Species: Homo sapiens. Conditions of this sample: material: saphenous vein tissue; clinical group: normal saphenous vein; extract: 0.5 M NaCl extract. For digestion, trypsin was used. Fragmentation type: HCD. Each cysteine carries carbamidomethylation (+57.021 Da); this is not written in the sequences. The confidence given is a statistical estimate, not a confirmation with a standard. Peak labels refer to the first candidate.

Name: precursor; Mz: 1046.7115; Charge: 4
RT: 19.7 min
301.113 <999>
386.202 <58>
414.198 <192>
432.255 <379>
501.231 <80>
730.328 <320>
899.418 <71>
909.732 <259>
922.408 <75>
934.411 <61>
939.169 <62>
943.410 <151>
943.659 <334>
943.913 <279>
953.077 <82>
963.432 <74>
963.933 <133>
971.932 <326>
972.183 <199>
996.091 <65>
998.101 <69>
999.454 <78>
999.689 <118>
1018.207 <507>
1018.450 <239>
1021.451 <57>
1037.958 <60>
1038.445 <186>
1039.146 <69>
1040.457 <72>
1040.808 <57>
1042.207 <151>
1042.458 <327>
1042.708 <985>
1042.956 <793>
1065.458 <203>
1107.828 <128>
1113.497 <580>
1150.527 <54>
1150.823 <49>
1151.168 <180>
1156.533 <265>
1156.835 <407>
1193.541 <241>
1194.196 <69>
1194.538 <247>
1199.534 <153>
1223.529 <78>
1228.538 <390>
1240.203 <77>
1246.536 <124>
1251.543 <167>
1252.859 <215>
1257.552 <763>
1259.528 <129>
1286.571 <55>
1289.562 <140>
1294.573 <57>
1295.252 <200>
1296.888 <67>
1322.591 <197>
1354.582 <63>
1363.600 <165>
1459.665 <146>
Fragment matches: 301.11 b3 | 1042.71 precursor-NH3 4+ 13C | 1042.96 precursor-NH3 4+ 13C2 | 1257.55 y31 3+ | 1113.50 y27 3+ | 1228.54 y30 3+ | 432.26 y3 | 1042.46 precursor-NH3 4+ | 730.33 y11 2+ | 1156.53 y28 3+ | 909.73 y22 3+ | 1194.54 y9 13C | 1193.54 y9 | 1065.46 y8 | 1295.25 y32 3+ | 1322.59 y10 | 414.20 b4 | 1038.45 y25 3+ | 1251.54 b32 3+ | 1199.53 b11 | 943.41 b9 | 1042.21 precursor-H2O 4+ | 1459.67 y11 | 963.93 y15 2+ 13C | 501.23 b5 | 963.43 y15 2+ | 1040.46 b27 3+ | 1354.58 b24-NH3 2+ | 934.41 y7 | 386.20 a4 | 1294.57 b23 2+
Best candidate: N(+0.98)GQISSEEPKQEEEREQGSDEISHHEKMEEEDKER 0.95 / NGQ(+0.98)ISSEEPKQEEEREQGSDEISHHEKMEEEDKER 0.05
The site of the modification is ambiguous.
Modifications: deamidation on N1; Theoretical neutral mass: 4182.8156 Da; Share of listed intensity explained: 65%; Organism: Homo sapiens; Order not shown by the fragments: N1-Q3, S6-E7, E14-D20, E21-S23, E29-D32, K33-R35